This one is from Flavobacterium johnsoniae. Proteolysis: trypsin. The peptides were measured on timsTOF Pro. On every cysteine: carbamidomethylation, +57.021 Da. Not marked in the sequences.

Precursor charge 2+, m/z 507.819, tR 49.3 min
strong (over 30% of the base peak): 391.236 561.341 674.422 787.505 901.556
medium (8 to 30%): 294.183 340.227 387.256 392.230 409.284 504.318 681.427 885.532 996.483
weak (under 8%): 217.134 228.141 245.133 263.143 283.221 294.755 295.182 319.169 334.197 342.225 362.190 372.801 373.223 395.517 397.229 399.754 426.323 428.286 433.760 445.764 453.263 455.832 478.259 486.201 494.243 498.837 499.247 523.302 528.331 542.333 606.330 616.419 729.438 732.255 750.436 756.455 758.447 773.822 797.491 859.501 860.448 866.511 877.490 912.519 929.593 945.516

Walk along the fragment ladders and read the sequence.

The precursor is at m/z 507.819, its charge is 2+, and its neutral mass is 1013.623 Da.

y ladder from the C-terminus, baseline water + proton = 19.018:
y2 294.183: +275.165 = tentatively F + K, order unknown
y3 391.236: +97.053 = P
y4 504.318: +113.082 = L/I
y5 561.341: +57.023 = G
y6 674.422: +113.081 = L/I
y7 787.505: +113.083 = L/I
y8 901.556: +114.051 = N
Delta mass, final y ion to intact peptide (MH+): 113.07 = L/I

Together the steps give LNLLGLP[275.165 Da], with each open stretch written as its mass. Any L could be I.

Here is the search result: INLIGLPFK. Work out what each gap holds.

275.165: FK, 275.163 by calculation
Total: 1013.627 Da calculated, 1013.623 Da from the precursor.

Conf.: secure, 99%
Fragment assignments: 391.236 (y3), 561.341 (y5), 787.505 (y7), 901.556 (y8), 674.422 (y6), 294.183 (y2), 504.318 (y4), 373.223 (y3-H2O)